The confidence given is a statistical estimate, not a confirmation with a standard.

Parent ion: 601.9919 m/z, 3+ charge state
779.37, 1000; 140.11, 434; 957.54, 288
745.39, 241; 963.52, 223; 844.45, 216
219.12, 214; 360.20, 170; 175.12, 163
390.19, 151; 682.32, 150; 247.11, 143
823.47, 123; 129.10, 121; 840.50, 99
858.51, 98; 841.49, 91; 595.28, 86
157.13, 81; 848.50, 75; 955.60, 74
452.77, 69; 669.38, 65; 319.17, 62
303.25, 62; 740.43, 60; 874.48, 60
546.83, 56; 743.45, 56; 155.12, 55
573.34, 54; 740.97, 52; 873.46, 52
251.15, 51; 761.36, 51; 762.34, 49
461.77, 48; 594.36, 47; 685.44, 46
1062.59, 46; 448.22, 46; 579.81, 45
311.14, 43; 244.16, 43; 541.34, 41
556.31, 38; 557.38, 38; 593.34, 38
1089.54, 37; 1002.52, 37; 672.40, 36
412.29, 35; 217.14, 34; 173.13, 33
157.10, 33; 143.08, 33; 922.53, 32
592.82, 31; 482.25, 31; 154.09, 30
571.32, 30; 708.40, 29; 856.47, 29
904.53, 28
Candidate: AIKVEQATK(prop)PSFESGR
Certainty: 90%
Not ruled out: none in contention
Chemical formula: C79H130N22O26
Monoisotopic mass: 1802.9527 Da
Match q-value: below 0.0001
Protein: RNA-binding motif protein, X chromosome (RBMX, P38159)
Taxon: Homo sapiens
Precursor neutral mass: 1802.954 Da
Order not fixed by the main ion series: A1-V4, Q6-A7, S14-G15
Matched peaks: 779.37 y(7), 175.12 y(1), 390.19 y(7)^2, 682.32 y(6), 823.47 b(8)-H2O, 841.49 b(8), 595.28 y(5), 157.13 a(2), 319.17 y(3), 740.43 b(7), 761.36 y(7)-H2O, 762.34 y(7)-NH3, 448.22 y(4), 541.34 b(5), 412.29 b(4), 482.25 y(8)^2

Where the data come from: The sample material stems from Homo sapiens. The sample: strain: U2OS; material: cells (histone gel bands from total extract). The proteins underwent trypsin digestion. Mass spectrometer: Q Exactive HF. Fragmentation method: HCD.